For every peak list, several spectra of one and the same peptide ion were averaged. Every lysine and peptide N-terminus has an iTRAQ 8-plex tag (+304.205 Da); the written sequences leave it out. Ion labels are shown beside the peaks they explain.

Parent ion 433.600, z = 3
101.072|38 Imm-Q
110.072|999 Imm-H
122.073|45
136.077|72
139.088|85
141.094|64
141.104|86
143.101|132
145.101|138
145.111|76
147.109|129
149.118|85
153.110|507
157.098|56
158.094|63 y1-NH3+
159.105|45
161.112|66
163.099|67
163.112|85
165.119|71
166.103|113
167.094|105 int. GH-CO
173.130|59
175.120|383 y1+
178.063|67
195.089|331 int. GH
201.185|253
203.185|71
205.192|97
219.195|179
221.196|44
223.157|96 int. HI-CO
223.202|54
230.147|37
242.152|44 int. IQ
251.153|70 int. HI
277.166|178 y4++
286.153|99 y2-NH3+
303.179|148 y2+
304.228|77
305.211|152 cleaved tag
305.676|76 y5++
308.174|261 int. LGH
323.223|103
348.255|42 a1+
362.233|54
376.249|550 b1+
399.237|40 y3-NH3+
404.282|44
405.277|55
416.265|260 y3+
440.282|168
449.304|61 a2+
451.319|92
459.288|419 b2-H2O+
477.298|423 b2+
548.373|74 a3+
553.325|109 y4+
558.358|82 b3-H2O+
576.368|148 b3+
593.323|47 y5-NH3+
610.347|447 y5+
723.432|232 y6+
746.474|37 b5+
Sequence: ATVLGHIQR
Posterior probability: 0.99
Mods: only the fixed ones; Formula: C50[13C]7H99N18[15N]O15; Bond coverage: 8 of 8; Protein: ATP-dependent 6-phosphofructokinase isozyme 1 (pfkA, P0A796); Position in protein: 245-253; Organism: Escherichia coli

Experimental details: The sample under study is from Escherichia coli. The fragments were produced by HCD.